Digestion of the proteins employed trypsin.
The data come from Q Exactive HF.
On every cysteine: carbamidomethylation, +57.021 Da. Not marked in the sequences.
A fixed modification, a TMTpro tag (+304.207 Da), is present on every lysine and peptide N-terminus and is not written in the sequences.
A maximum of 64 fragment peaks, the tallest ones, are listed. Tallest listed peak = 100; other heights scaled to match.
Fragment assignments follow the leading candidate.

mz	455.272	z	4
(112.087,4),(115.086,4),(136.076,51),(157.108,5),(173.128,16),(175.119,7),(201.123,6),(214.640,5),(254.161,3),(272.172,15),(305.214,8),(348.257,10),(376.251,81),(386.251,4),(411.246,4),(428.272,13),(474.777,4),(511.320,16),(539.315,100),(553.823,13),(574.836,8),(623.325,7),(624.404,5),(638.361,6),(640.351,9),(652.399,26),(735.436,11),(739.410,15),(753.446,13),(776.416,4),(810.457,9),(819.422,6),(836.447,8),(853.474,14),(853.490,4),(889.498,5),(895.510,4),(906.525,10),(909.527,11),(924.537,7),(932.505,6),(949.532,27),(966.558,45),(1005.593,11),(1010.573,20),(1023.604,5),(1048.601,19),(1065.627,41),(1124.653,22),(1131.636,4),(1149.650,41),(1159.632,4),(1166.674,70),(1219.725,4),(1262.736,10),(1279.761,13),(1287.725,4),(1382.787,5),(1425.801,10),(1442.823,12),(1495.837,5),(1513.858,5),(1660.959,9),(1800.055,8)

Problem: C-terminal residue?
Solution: R = arginine.

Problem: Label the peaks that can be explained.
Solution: 175.12 [y1+ +R]; 272.17 [y2+ +P]; 428.27 [y3+ +R]; 214.64 [y3++]; 640.35 [y5+ +PD]; 853.47 [y7+ +GR]; 966.56 [y8+ +L]; 1065.63 [y9+ +V]; 1166.67 [y10+ +T]; 1279.76 [y11+ +L]; 1442.82 [y12+ +Y]; 376.25 [b1+ +A]; 539.32 [b2+ +Y]; 652.40 [b3+ +L]; 753.45 [b4+ +T]; 157.11 [y1-H2O+]; 254.16 [y2-H2O+]; 411.25 [y3-NH3+]; 623.33 [y5-NH3+]; 836.45 [y7-NH3+]; 949.53 [y8-NH3+]; 474.78 [y8-H2O++]; 1048.60 [y9-NH3+]; 1149.65 [y10-NH3+]; 574.84 [y10-H2O++]; 1262.74 [y11-NH3+]; 1425.80 [y12-NH3+]; 735.44 [b4-H2O+]; 348.26 [a1+]; 511.32 [a2+]; 624.40 [a3+]; 173.13 [int TV-CO]; 201.12 [int TV]; 112.09 [immonium R-NH3]; 136.08 [immonium Y]; 305.21 [whole tag]

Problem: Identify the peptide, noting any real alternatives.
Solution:
1. AYLTVLGRPDRPR [0.99]

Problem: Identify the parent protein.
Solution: Isoform 3 of Neurofascin (Nfasc, P97685-3), residues 616 to 628.

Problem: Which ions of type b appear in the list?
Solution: b1, b2, b3 and b4.

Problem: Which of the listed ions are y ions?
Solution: y1, y2, y3, y5, y7, y8, y9, y10, y11 and y12.